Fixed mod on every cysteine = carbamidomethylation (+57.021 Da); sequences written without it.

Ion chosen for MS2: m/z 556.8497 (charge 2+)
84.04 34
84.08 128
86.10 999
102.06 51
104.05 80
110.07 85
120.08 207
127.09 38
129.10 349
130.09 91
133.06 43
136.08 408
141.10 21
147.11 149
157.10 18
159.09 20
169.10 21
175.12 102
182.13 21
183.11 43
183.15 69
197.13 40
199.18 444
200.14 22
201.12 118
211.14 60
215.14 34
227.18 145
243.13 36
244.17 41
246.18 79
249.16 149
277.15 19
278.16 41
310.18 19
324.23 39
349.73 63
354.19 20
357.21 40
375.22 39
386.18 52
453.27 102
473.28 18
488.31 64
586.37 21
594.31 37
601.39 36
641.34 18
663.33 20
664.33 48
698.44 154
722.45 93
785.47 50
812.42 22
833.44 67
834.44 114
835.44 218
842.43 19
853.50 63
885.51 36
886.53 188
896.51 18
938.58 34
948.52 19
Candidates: {"LLTSPILEVK": "almost certain, 99%"}
Molecular formula: C52H93N11O15 | Calculated mass: 1111.6853 Da | Mass error: -0.4 ppm | Explained intensity: 59% | Bond coverage: 8 of 9 | Protein's organism: Dreissena polymorpha | Stretches of unproven order: none
Fragment matches: y1 (147.11) | y2 (246.18) | y3 (375.22) | y4 (488.31) | y5 (601.39) | y6 (698.44) | y6++ (349.73) | y7 (785.47) | y8 (886.53) | b2 (227.18) | y1-H2O (129.10) | y1-NH3 (130.09) | y3-H2O (357.21) | a2 (199.18) | internal-PI-CO (183.15) | internal-LT-H2O (197.13) | internal-PI (211.14) | internal-LT (215.14) | internal-LE (243.13) | internal-PIL (324.23) | internal-PILE (453.27) | imm E-H2O (84.04) | imm K-NH3 (84.08) | imm L/I (86.10) | imm E (102.06)

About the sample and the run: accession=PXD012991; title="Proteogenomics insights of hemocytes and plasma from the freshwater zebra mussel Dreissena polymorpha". The sample derives from Dreissena polymorpha. Protein cleavage by trypsin. Mass spectrometer used: Q Exactive.